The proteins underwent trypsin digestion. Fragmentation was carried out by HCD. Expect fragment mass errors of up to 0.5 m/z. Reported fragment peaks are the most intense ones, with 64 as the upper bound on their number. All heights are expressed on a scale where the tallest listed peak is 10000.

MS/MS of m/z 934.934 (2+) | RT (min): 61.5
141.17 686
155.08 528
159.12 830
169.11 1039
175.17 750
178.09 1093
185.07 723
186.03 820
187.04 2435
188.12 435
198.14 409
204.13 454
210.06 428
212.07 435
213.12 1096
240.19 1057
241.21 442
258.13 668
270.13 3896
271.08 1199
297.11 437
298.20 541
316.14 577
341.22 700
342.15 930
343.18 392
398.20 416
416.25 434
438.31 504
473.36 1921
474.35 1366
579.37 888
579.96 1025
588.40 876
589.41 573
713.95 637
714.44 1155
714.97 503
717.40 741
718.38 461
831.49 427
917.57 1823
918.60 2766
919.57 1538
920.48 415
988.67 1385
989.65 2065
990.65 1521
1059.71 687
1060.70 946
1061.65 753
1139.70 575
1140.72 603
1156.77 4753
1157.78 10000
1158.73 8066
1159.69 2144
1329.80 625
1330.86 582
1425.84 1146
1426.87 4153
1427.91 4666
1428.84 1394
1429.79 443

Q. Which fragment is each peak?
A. 159.12 = a2; 169.11 = b2-H2O; 175.17 = y1; 187.04 = b2; 298.20 = b3-H2O; 316.14 = b3; 416.25 = a5; 473.36 = y4; 588.40 = y5; 717.40 = y6; 917.57 = y8; 988.67 = y9; 1059.71 = y10; 1139.70 = y11-NH3; 1156.77 = y11; 1425.84 = y14

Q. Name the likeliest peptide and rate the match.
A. {"GEEGAPGDPAASLEDNLAR": 0.99}

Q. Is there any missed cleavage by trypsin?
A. Zero.

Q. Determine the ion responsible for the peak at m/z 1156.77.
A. The peak at m/z 1156.77 comes from y11, that is, the last 11 residues (PAASLEDNLAR), charge 1+.